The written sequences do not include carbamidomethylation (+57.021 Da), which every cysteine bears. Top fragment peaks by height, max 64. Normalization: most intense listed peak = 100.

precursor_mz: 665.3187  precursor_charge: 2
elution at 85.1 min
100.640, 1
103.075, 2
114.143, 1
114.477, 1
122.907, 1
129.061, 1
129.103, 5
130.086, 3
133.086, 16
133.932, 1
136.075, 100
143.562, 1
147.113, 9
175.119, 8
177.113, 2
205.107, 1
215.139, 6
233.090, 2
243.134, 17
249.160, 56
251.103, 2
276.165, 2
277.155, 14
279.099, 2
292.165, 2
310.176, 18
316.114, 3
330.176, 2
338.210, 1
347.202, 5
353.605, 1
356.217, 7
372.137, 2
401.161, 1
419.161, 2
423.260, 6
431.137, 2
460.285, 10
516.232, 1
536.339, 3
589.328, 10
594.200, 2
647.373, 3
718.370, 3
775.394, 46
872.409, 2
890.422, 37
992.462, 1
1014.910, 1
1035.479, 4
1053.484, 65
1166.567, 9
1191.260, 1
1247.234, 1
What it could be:
1. YLYDGEEIATR - 99%
Mods: none | Formula: C59H88N14O21 | Calculated mass: 1328.6248 Da | Precursor mass error: -1.5 ppm | Backbone bonds with an ion: 10 of 10 | Taxon: Homo sapiens | Observed mass: 1328.623 Da | Order taken from the database: none
Identified fragments:
y1+: 175.119
y2+: 276.165
y3+: 347.202
y4+: 460.285
y5+: 589.328
y6+: 718.370
y7+: 775.394
y8+: 890.422
y9+: 1053.484
y10+: 1166.567
b2+: 277.155
y3-NH3+: 330.176
y8-H2O+: 872.409
y9-H2O+: 1035.479
a2+: 249.160
int EI-CO: 215.139
int EI: 243.134
int YD-CO: 251.103
int YD: 279.099
int GEE: 316.114
int DGEE: 431.137
imm(Y): 136.075

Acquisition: The sample was prepared from Homo sapiens. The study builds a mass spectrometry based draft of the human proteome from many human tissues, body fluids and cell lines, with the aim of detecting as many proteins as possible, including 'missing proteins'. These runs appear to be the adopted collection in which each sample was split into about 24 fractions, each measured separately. Precursors were fragmented using HCD.